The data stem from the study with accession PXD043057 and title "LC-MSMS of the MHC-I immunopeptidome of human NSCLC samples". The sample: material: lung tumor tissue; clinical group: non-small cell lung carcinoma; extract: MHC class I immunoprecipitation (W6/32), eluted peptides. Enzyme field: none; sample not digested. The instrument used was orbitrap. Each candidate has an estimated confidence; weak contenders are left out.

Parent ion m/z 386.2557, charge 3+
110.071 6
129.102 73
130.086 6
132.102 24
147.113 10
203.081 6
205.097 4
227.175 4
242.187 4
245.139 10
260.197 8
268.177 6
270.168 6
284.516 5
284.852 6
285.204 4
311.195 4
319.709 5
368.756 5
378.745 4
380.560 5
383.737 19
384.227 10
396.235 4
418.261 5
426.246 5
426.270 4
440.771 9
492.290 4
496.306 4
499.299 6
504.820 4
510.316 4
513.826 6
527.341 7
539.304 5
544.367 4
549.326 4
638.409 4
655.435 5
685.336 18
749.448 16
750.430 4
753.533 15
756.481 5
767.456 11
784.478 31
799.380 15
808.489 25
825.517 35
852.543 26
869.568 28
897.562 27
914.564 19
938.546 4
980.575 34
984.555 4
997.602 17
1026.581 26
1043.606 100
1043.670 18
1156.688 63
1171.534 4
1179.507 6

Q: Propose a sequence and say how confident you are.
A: KRKNKEIKI
Reliability: 99%
Other contenders: none close

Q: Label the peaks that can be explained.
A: y(1) = 132.102 | y(2)-18 = 242.187 | y(2) = 260.197 | b(2)-17 = 268.177 | b(2) = 285.204 | b(5)-17^2+ = 319.709 | b(6)-18^2+ = 383.737 | b(6)-17^2+ = 384.227 | b(7)-17^2+ = 440.771 | b(8)-17^2+ = 504.820 | b(4)-17 = 510.316 | b(4) = 527.341 | b(5)-17 = 638.409 | b(5) = 655.435 | a(6) = 756.481 | b(6)-17 = 767.456 | b(6) = 784.478 | a(7) = 869.568 | b(7) = 897.562

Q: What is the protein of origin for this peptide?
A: Histone-lysine N-methyltransferase EZH1 (EZH1, Q92800), residues 320 to 328.